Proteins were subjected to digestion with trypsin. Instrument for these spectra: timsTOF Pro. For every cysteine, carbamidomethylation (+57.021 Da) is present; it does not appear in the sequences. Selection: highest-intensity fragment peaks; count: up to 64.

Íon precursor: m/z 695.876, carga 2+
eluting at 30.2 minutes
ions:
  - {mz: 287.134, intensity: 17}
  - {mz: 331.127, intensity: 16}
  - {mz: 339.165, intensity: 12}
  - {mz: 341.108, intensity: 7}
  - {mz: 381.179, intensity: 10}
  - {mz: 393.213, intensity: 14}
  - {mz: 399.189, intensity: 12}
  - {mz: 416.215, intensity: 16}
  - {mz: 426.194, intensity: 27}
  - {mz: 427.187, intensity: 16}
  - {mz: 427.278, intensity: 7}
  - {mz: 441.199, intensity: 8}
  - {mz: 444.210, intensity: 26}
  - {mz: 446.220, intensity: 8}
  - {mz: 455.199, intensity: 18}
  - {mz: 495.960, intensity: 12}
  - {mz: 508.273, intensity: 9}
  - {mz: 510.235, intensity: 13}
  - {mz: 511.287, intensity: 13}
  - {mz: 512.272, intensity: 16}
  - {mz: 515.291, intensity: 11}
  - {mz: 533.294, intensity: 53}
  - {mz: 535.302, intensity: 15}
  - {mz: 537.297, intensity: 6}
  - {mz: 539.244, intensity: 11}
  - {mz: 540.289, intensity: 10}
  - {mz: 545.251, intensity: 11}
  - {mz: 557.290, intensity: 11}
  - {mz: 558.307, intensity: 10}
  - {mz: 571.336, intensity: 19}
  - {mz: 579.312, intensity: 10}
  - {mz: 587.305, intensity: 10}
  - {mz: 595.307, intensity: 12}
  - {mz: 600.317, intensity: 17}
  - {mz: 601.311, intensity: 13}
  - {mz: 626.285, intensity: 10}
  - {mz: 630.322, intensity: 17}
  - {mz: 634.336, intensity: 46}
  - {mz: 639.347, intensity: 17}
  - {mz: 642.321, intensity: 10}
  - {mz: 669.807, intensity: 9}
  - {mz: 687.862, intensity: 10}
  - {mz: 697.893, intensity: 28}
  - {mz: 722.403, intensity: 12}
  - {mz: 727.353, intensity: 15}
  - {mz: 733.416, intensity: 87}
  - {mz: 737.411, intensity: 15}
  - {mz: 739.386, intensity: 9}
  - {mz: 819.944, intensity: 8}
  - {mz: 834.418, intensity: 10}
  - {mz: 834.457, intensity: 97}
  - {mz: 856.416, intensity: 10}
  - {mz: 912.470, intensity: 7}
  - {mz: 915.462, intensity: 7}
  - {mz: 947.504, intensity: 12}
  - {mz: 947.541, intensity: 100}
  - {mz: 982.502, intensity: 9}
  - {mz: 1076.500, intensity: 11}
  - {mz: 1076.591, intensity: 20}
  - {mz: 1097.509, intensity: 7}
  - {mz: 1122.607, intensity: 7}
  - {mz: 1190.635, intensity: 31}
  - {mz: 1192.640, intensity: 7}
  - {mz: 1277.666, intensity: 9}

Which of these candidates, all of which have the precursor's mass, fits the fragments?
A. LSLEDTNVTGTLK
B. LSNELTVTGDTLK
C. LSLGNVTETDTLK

Option B, LSNELTVTGDTLK.

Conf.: 99%
Assignments: 947.541 is y9, 834.457 is y8, 733.416 is y7, 533.294 is y5, 634.336 is y6, 1190.635 is y11, 426.194 is b4-H2O, 444.210 is b4, 1076.591 is y10, 630.322 is y12-H2O++, 331.127 is int SNE, 427.187 is b4-NH3, 416.215 is a4, 515.291 is y5-H2O, 557.290 is b5, 587.305 is y11-NH3++, 739.386 is b7-H2O, 1277.666 is y12, 915.462 is b9